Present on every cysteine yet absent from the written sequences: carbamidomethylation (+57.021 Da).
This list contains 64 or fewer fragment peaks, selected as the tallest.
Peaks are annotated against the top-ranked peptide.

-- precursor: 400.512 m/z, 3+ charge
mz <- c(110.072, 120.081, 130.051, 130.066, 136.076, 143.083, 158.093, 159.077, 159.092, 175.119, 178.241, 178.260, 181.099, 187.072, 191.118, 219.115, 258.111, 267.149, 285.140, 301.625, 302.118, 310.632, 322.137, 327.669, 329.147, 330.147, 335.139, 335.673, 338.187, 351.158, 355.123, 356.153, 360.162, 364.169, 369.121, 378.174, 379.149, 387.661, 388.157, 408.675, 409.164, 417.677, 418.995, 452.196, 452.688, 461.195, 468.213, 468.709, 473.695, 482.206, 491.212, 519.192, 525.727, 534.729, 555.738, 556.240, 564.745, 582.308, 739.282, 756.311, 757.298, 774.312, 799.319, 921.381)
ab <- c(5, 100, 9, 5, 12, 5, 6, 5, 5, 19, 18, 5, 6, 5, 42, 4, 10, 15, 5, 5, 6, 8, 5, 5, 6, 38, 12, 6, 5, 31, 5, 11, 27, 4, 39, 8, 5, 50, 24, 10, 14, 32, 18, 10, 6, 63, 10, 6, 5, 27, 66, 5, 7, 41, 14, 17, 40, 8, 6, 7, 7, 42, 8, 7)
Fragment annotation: 120.081 [immonium F], 136.076 [immonium Y], 158.093 [y1-NH3], 175.119 [y1], 191.118 [a2], 219.115 [b2], 338.187 [y2], 408.675 [y6-H2O++], 409.164 [y6-NH3++], 417.677 [y6++], 482.206 [y7-H2O++], 491.212 [y7++], 555.738 [y8-H2O++], 556.240 [y8-NH3++], 564.745 [y8++], 582.308 [y4]
Interpretation: AFFDVPFYR, carrying a calcium ion in place of two protons (+37.947 Da) at an undetermined site
Probability correct: 0.90
Protein: Phenylacetate-coenzyme A ligase (Moth_0513, Q2RL46); Position in protein: 30-38

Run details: Source species: Moorella thermoacetica ATCC 39073. Digestion: trypsin. Tandem mass spectra were obtained on Orbitrap Fusion Lumos by means of HCD fragmentation.